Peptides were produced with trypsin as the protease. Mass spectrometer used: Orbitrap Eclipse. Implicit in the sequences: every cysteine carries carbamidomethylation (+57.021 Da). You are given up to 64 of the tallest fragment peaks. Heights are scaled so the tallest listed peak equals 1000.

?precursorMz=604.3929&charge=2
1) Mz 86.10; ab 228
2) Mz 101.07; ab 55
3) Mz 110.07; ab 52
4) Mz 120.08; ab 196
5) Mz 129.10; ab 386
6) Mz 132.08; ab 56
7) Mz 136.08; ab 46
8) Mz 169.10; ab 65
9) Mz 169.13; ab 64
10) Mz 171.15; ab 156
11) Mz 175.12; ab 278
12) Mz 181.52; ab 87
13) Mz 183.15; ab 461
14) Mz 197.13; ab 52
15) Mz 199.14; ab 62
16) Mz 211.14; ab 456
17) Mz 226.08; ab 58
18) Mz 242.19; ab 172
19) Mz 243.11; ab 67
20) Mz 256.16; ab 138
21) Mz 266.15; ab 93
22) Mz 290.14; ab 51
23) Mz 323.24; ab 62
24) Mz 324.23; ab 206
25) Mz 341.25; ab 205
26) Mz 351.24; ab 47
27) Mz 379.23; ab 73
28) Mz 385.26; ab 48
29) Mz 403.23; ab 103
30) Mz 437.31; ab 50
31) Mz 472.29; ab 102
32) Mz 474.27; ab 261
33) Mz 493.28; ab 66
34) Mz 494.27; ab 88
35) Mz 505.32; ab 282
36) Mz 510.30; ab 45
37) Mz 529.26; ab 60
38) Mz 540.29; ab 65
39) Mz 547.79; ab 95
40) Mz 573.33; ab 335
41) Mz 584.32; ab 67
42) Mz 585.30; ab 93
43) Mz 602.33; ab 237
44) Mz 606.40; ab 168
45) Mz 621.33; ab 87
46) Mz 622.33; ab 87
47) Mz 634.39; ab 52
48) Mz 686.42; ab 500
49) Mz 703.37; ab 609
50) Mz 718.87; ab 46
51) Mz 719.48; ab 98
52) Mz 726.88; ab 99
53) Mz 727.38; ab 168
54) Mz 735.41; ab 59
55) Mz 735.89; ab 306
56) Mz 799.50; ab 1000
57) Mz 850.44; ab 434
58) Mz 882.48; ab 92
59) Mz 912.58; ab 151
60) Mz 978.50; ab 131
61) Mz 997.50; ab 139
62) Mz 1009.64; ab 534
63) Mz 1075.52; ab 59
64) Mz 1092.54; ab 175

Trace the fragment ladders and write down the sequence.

Neutral precursor mass: 1206.771 Da, from m/z 604.3929 at charge 2+.

Start at 19.018 (water plus a proton) and follow the y series from the C-terminus:
y1 175.12: +156.10 = R
y3 385.26: +210.14 = a gap consistent with L/I + P
y4 472.29: +87.03 = S
y5 573.33: +101.04 = T
y6 686.42: +113.09 = L/I
y7 799.50: +113.08 = L/I
y8 912.58: +113.08 = L/I
y9 1009.64: +97.06 = P
Remaining mass between the last y ion and MH+: 198.14 = possibly V + V

These singly charged ions give only part of the sequence: <198.14>PLLLTS<210.14>R. Each L may be isoleucine.

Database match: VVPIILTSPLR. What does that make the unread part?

The gap of 198.14 is VV, calculated 198.137.
The gap of 210.14 is PL, calculated 210.137.
Calculated mass 1206.770 Da; observed 1206.771 Da.

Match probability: 0.99
Identified fragments:
imm(L/I)	86.10
a2	171.15
y1	175.12
b2	199.14
int. PII	324.23
y3	385.26
int. PIIL	437.31
y4	472.29
y9^2+	505.32
y5	573.33
y6	686.42
y7	799.50
y8	912.58
y9	1009.64